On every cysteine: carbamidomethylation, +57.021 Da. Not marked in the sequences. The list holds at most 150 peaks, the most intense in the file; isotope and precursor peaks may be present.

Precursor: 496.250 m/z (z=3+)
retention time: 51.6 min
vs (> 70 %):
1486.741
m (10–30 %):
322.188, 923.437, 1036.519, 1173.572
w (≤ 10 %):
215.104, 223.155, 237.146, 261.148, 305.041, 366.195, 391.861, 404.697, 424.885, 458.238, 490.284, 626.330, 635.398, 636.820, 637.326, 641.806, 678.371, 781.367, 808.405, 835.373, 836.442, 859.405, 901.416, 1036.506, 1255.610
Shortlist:
  DVVHIDNEKDFR (prob. 0.99)
PTMs: none; Elemental formula: C64H99N19O22; Bonds covered: 6 of 11; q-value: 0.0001; Stretches of unproven order: D1-V2, N7-D10, F11-R12
Labelled peaks:
b2 215.104
y2 322.188
y9(3+) 391.861
y6(2+) 404.697
y10(3+) 424.885
y10(2+) 636.820
y6 808.405
y7 923.437
y8 1036.506
y9 1173.572
y10-NH3 1255.610
prec 1486.741

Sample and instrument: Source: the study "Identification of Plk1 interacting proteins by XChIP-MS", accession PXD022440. Derived from Xenopus laevis. The sample: material: chromatin immunoprecipitate from sperm nuclei replicated in egg extract; extract: formaldehyde cross-linked chromatin immunoprecipitation, in-gel tryptic digest. Digestion: trypsin. Acquisition instrument: TripleTOF 4600.